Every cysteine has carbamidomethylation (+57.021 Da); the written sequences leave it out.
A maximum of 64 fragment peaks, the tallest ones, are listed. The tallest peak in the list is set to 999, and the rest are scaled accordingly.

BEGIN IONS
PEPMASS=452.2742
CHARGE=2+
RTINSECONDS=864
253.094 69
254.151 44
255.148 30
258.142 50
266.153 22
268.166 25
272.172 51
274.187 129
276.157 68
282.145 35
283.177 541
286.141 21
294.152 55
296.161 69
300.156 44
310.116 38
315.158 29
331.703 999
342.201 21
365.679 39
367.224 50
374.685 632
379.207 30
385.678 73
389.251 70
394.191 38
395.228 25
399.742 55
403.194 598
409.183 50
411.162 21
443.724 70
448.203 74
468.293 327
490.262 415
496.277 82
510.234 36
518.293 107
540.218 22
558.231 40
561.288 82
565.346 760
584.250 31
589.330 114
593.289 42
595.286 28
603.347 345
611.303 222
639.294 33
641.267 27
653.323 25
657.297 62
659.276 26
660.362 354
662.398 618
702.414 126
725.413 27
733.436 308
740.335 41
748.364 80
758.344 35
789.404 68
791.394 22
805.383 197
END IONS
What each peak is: 272.17 = y2 +PR, 468.29 = y4 +PV, 565.35 = y5 +P, 283.18 = y5 2+, 662.40 = y6 +P, 331.70 = y6 2+, 733.44 = y7 +A, 367.22 = y7 2+, 255.15 = y2-NH3, 268.17 = int(VAP)
Possible identities:
* AVAPPPVPR | 0.80

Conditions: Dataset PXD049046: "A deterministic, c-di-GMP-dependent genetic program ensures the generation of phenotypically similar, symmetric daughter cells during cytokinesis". Taxonomy: Myxococcus xanthus. The study asks how the diguanylate cyclase DmxA is recruited to the cell division site in Myxococcus xanthus and how its cytokinesis-timed c-di-GMP burst yields phenotypically similar daughter cells. Proximity labelling with miniTurbo-tagged baits (DmxA, FtsK) versus an sfGFP-miniTurbo control was used in cephalexin-treated cells to find divisome partners. Sample conditions: material: cells; treatment: biotin 100 µM and cephalexin 35 µg/ml; time: 4 h; medium: 1% CTT liquid medium; extract: streptavidin enrichment of biotinylated proteins, on-bead tryptic digest. Digestion: trypsin. Acquisition details: instrument Orbitrap Exploris 480, fragmentation HCD.